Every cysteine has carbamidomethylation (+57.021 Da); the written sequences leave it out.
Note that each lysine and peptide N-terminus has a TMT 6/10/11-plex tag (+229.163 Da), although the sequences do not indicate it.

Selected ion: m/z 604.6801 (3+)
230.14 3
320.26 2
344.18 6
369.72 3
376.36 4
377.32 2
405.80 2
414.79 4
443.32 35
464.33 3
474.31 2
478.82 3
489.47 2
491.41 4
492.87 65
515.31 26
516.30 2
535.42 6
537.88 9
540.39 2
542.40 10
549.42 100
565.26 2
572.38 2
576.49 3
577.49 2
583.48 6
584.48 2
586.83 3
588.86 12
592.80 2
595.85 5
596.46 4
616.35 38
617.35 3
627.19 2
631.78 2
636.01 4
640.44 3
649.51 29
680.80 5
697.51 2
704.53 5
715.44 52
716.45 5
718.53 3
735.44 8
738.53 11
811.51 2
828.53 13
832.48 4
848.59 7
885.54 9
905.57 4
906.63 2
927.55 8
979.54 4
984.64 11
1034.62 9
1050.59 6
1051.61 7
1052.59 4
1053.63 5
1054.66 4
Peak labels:
515.31: y4
616.35: y5 +T
715.44: y6 +V
828.53: y7 +I
414.79: y7²⁺
927.55: y8 +V
464.33: y8²⁺
537.88: y9²⁺ +M[+15.9949]
636.01: y11²⁺ +PV
542.40: b3 +AQL
738.53: b5 +PV
885.54: b6 +M[+15.9949]
443.32: b6²⁺
984.64: b7 +V
492.87: b7²⁺
549.42: b8²⁺ +I
649.51: b10²⁺ +VT
540.39: b8-H2O²⁺
640.44: b10-H2O²⁺
516.30: y4 M+1
617.35: y5 M+1
716.45: y6 M+1
Putative IDs:
* AQLPVM[+15.9949]VIVTPQDR: firm, 99%
Elemental formula: C77[13C]4H139N20[15N]O23S
Theoretical neutral mass: 1811.0178 Da
Cleavages seen: 7 of 13
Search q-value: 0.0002
Protein match: Nucleolar protein 6 (NOL6, Q9H6R4)
Location: 942-955
Order not fixed by the main ion series: A1-L3, P4-V5, P11-R14

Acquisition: Sample species: Homo sapiens. Proteins were proteolysed with trypsin. The instrument in this experiment was Orbitrap Fusion Lumos; ions were fragmented by CID. Fragment tolerance: 0.5 m/z.